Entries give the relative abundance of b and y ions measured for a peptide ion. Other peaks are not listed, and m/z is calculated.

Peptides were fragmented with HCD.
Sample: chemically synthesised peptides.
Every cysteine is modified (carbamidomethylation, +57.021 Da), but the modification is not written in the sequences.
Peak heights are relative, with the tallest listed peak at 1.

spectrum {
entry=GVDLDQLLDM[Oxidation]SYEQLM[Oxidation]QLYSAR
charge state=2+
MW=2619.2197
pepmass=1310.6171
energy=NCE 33
157.0972,0.30 b2+
175.1190,0.83 y1+
246.1561,0.39 y2+
272.1241,0.86 b3+
333.1881,0.95 y3+
385.2082,0.32 b4+
496.2514,1.00 y4+
500.2351,0.27 b5+
609.3355,0.59 y5+
628.2937,0.20 b6+
737.3940,0.62 y6+
741.3777,0.31 b7+
884.4294,0.37 y7+
969.4888,0.07 b9+
997.5135,0.33 y8+
1125.5721,0.30 y9+
1254.6147,0.31 y10+
1417.6780,0.26 y11+
1504.7101,0.26 y12+
1651.7455,0.06 y13+
1766.7723,0.12 y14+
1879.8564,0.12 y15+
}

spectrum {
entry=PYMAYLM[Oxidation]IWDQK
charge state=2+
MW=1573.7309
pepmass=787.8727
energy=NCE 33
147.1128,0.08 y1+
261.1234,1.00 b2+
275.1714,0.20 y2+
390.1983,0.15 y3+
392.1638,0.27 b3+
463.2010,0.13 b4+
576.2776,0.30 y4+
626.2643,0.12 b5+
689.3617,0.16 y5+
739.3464,0.10 y11++
739.3484,0.10 b6+
836.3971,0.15 y6+
949.4811,0.15 y7+
1112.5444,0.08 y8+
1183.5817,0.15 y9+
1314.6221,0.11 y10+
1477.6854,0.05 y11+
}

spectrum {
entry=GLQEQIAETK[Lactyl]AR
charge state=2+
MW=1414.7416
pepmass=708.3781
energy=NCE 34
171.1128,0.16 b2+
175.1190,1.00 y1+
299.1714,0.09 b3+
428.2140,0.06 b4+
547.3198,0.10 y4+
676.3624,0.10 y5+
747.3995,0.33 y6+
860.4836,0.14 y7+
988.5422,0.10 y8+
1117.5848,0.11 y9+
}

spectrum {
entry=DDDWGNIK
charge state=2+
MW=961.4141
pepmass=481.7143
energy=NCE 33
147.1128,0.76 y1+
231.0612,0.58 b2+
260.1969,0.39 y2+
346.0881,0.17 b3+
374.2398,0.16 y3+
431.2613,1.00 y4+
617.3406,0.64 y5+
732.3675,0.50 y6+
}

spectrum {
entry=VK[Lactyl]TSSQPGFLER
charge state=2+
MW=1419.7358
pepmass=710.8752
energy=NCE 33
175.1190,0.09 y1+
300.1918,0.28 b2+
304.1616,0.03 y2+
401.2395,0.10 b3+
417.2456,0.05 y3+
488.2715,0.01 b4+
564.3140,0.01 y4+
621.3355,0.03 y5+
661.3409,0.01 y11++
703.3621,0.01 b6+
718.3882,0.52 y6+
846.4468,0.08 y7+
933.4789,0.15 y8+
1004.5048,0.01 b9+
1020.5109,0.36 y9+
1121.5586,1.00 y10+
1321.6747,0.02 y11+
}

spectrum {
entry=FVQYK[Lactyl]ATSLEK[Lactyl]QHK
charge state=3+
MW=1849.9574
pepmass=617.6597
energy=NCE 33
147.1128,0.53 y1+
247.1441,0.44 b2+
284.1717,0.33 y2+
306.6768,0.06 y4++
369.6947,0.03 b5++
371.1981,0.03 y5++
375.2027,0.26 b3+
412.2303,0.14 y3+
427.7402,0.08 y6++
471.2562,0.16 y7++
521.7800,0.14 y8++
538.2660,0.05 b4+
557.2986,0.31 y9++
612.3464,0.44 y4+
657.3566,0.45 y10++
738.3821,0.06 b5+
738.8883,0.31 y11++
741.3890,0.54 y5+
802.9175,0.12 y12++
809.4192,0.03 b6+
852.4518,0.06 y13++
854.4730,0.37 y6+
910.4669,0.09 b7+
941.5051,0.76 y7+
1042.5527,0.82 y8+
1113.5898,1.00 y9+
1313.7059,0.28 y10+
1476.7693,0.05 y11+
}

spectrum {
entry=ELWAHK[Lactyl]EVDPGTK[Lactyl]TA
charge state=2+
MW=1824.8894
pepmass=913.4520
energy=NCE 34
191.1026,0.14 y2+
243.1339,0.04 b2+
391.2187,0.16 y3+
429.2133,0.03 b3+
492.2664,0.02 y4+
500.2504,0.06 b4+
549.2878,0.01 y5+
595.3010,0.03 y10++
637.3093,0.21 b5+
646.3406,0.41 y6+
718.3463,0.02 b12++
761.3676,0.05 y7+
837.4254,0.36 b6+
966.4680,0.39 b7+
989.4786,0.01 y9+
1065.5364,0.33 b8+
1180.5634,1.00 b9+
1326.6536,0.02 y11+
1334.6376,0.08 b11+
1435.6852,0.18 b12+
1635.8013,0.01 b13+
}

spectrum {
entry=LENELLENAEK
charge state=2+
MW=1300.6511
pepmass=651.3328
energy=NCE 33
147.1128,1.00 y1+
243.1339,0.89 b2+
276.1554,0.18 y2+
347.1925,0.15 y3+
357.1768,0.65 b3+
461.2354,0.50 y4+
486.2195,0.28 b4+
590.2780,0.85 y5+
703.3621,0.84 y6+
816.4462,0.74 y7+
945.4888,0.59 y8+
1059.5317,0.86 y9+
1188.5742,0.22 y10+
}

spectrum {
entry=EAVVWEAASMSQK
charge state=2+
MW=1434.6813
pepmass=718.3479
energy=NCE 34
147.1128,0.24 y1+
201.0870,1.00 b2+
275.1714,0.07 y2+
300.1554,0.78 b3+
362.2034,0.32 y3+
399.2238,0.13 b4+
493.2439,0.20 y4+
580.2759,0.31 y5+
585.3031,0.04 b5+
651.3130,0.25 y6+
722.3502,0.54 y7+
851.3928,0.47 y8+
1037.4720,1.00 y9+
1136.5405,0.33 y10+
1235.6089,0.10 y11+
}

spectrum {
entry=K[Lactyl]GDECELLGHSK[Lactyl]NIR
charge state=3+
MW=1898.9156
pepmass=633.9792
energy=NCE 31
175.1190,0.27 y1+
258.1448,0.35 b2+
288.2030,0.09 y2+
345.2007,0.01 y5++
373.1718,0.31 b3+
402.2459,0.15 y3+
413.7301,0.29 y6++
442.2408,0.21 y7++
498.7829,0.24 y8++
502.2144,0.13 b4+
555.3250,0.12 y9++
602.3621,0.14 y4+
619.8462,0.10 y10++
689.3940,0.66 y5+
699.8616,0.01 y11++
821.8963,0.02 y13++
826.4530,0.25 y6+
850.4070,0.27 y14++
883.4744,1.00 y7+
996.5585,0.34 y8+
1074.4772,0.01 b9+
1109.6426,0.13 y9+
1238.6852,0.04 y10+
}

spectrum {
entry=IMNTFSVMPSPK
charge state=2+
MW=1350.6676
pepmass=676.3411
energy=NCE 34
147.1128,1.00 y1+
244.1656,0.36 y2+
245.1318,0.23 b2+
331.1976,0.09 y3+
359.1747,0.06 b3+
428.2504,0.46 y4+
559.2908,0.19 y5+
658.3593,0.05 y6+
745.3913,0.18 y7+
892.4597,0.19 y8+
993.5074,0.04 y9+
1107.5503,0.10 y10+
}

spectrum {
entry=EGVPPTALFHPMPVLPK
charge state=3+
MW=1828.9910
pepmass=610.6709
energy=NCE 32
147.1128,0.69 y1+
187.0713,1.00 b2+
244.1656,0.46 y2+
286.1397,0.46 b3+
357.2496,0.04 y3+
383.1925,0.20 b4+
391.2357,0.04 y7++
456.3181,0.02 y4+
553.3708,0.13 y5+
573.8007,0.01 b11++
581.2930,0.12 b6+
675.8837,0.11 y12++
724.4102,0.26 y13++
737.3816,0.20 b14++
765.4141,0.88 b8+
772.9365,0.16 y14++
781.4641,0.05 y7+
842.4500,0.03 b16++
1065.5914,0.02 y9+
1146.5942,0.03 b11+
1277.6348,0.01 b12+
1350.7603,0.03 y12+
}

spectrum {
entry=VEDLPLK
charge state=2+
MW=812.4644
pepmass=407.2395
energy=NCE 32
147.1128,0.44 y1+
229.1183,0.42 b2+
260.1969,0.09 y2+
293.1840,0.01 y5++
344.1452,0.14 b3+
357.2496,1.00 y3+
357.7053,0.01 y6++
470.3337,0.45 y4+
554.2820,0.06 b5+
585.3607,0.93 y5+
714.4033,0.96 y6+
}

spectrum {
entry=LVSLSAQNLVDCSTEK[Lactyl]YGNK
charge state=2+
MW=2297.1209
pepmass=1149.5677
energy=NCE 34
147.1128,0.24 y1+
213.1598,0.64 b2+
261.1557,0.18 y2+
300.1918,0.68 b3+
318.1772,0.70 y3+
481.2405,1.00 y4+
681.3566,0.72 y5+
810.3992,0.24 y6+
911.4469,0.27 y7+
998.4789,0.29 y8+
}